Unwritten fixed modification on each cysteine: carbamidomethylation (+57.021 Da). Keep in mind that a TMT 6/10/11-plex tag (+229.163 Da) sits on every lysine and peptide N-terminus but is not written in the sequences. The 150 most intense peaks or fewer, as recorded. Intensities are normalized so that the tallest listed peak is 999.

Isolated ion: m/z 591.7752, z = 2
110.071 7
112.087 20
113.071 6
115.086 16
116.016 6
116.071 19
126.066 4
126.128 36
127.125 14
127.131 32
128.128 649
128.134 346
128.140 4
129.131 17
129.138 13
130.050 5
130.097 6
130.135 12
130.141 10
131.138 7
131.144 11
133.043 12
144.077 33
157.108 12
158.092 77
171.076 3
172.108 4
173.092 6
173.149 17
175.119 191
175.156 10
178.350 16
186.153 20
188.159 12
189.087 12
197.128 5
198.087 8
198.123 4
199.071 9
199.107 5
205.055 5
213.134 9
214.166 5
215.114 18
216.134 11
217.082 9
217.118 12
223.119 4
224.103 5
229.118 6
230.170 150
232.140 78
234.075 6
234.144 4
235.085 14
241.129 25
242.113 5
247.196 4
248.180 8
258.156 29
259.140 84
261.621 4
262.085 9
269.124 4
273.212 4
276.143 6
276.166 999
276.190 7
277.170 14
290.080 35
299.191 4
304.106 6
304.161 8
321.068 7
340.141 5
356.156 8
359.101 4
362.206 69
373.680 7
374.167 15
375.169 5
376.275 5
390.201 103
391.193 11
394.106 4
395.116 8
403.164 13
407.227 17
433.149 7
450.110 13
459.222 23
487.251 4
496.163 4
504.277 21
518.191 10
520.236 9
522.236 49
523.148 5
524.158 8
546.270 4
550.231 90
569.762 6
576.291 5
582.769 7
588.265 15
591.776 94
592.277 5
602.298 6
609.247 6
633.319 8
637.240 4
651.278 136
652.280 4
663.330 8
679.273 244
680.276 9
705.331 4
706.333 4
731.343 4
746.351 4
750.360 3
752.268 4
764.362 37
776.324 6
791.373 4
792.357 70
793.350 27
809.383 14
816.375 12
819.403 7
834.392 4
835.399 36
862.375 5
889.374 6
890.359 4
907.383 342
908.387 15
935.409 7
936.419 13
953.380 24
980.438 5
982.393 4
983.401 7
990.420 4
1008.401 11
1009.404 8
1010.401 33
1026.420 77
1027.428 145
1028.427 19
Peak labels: 175.119 -> y1 +R | 276.166 -> y2 +T | 391.193 -> y3 +D | 504.277 -> y4 +I | 633.319 -> y5 +E | 793.350 -> y6 +C | 390.201 -> b1 +C | 550.231 -> b2 +C | 679.273 -> b3 +E | 792.357 -> b4 +I | 907.383 -> b5 +D | 157.108 -> y1-H2O | 158.092 -> y1-NH3 | 258.156 -> y2-H2O | 259.140 -> y2-NH3 | 374.167 -> y3-NH3 | 487.251 -> y4-NH3 | 776.324 -> y6-NH3 | 889.374 -> b5-H2O | 990.420 -> b6-H2O | 362.206 -> a1 | 522.236 -> a2 | 651.278 -> a3 | 764.362 -> a4 | 582.769 -> precursor-H2O 2+ | 591.776 -> precursor 2+ | 189.087 -> int DT-CO | 199.071 -> int DT-H2O | 217.082 -> int DT | 229.118 -> int ID | 262.085 -> int CE-CO | 290.080 -> int CE | 403.164 -> int CEI | 518.191 -> int CEID | 112.087 -> imm(R-NH3) | 133.043 -> imm(C(cam)) | 230.170 -> cleaved tag | 126.128 -> reporter ion | 127.125 -> reporter ion | 127.131 -> reporter ion | 128.128 -> reporter ion | 128.134 -> reporter ion | 128.140 -> reporter ion | 129.131 -> reporter ion | 129.138 -> reporter ion | 130.135 -> reporter ion | 130.141 -> reporter ion | 131.138 -> reporter ion | 131.144 -> reporter ion | 277.170 -> y2 isotope | 375.169 -> y3-NH3 isotope | 592.277 -> precursor 2+ isotope | 652.280 -> a3 isotope | 680.276 -> b3 isotope | 908.387 -> b5 isotope
Peptide: CCEIDTR (prob. 0.99)
Elemental formula: C43[13C]4H80N13[15N]O17S2
Calculated mass: 1181.5372 Da
Error: -1.1 ppm
Explained intensity: 79%
Backbone bonds with an ion: 6 of 6
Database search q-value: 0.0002
From protein: Tissue-type plasminogen activator (PLAT, P00750)
Species: Homo sapiens

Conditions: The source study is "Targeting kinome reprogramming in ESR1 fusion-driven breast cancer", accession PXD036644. The study's record names Homo sapiens and Mus musculus. Conditions of this sample: material: patient-derived xenograft tumor; clinical group: ER-positive breast cancer; fraction: 05. Digestion enzyme: trypsin. Instrument used: LTQ Orbitrap. Fragmentation used: HCD.